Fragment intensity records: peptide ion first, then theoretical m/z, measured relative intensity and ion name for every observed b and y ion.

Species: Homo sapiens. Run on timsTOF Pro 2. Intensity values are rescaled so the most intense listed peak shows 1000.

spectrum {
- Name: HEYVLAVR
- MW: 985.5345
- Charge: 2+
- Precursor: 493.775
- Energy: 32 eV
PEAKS
267.109 = 919 "b2"
345.224 = 210 "y3"
430.172 = 1000 "b3"
458.309 = 444 "y4"
529.241 = 726 "b4"
557.377 = 798 "y5"
713.362 = 548 "b6"
720.440 = 347 "y6"
849.483 = 798 "y7"
}

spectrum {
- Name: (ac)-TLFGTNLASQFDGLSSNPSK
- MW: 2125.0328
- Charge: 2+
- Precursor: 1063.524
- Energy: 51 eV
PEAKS
562.287 = 573 "b5"
676.330 = 527 "b6"
789.410 = 1000 "y8"
789.414 = 481 "b7"
904.437 = 733 "y9"
947.483 = 573 "b9"
1051.505 = 481 "y10"
1075.542 = 924 "b10"
1222.610 = 573 "b11"
1450.717 = 702 "y14"
}

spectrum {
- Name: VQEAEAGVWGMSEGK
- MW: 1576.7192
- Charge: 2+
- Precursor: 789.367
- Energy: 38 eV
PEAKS
357.177 = 555 "b3"
420.209 = 574 "y4"
428.214 = 1000 "b4"
551.249 = 658 "y5"
557.257 = 323 "b5"
608.271 = 942 "y6"
784.384 = 213 "b8"
794.350 = 606 "y7"
893.419 = 600 "y8"
950.440 = 819 "y9"
970.463 = 471 "b9"
1021.477 = 155 "y10"
1221.557 = 381 "y12"
1350.599 = 400 "y13"
1374.599 = 310 "b13"
}

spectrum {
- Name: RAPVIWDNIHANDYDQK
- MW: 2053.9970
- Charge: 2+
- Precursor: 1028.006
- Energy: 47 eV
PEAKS
553.262 = 733 "y4"
668.289 = 209 "y5"
723.430 = 1000 "b6"
782.332 = 428 "y6"
838.457 = 714 "b7"
1202.643 = 867 "b10"
1273.680 = 467 "b11"
1332.582 = 248 "y11"
}

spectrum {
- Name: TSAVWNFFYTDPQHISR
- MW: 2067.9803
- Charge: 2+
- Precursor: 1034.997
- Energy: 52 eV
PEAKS
359.193 = 923 "b4"
512.294 = 861 "y4"
545.272 = 654 "b5"
659.315 = 815 "b6"
737.405 = 546 "y6"
806.383 = 1000 "b7"
852.432 = 315 "y7"
953.452 = 662 "b8"
953.480 = 292 "y8"
1116.515 = 861 "b9"
1116.543 = 331 "y9"
1263.612 = 677 "y10"
1410.680 = 846 "y11"
1524.723 = 323 "y12"
}

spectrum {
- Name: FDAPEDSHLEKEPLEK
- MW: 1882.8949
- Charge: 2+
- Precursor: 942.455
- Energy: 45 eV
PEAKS
486.292 = 1000 "y4"
560.235 = 833 "b5"
615.335 = 563 "y5"
872.472 = 468 "y7"
1141.480 = 389 "b10"
1398.617 = 87 "b12"
}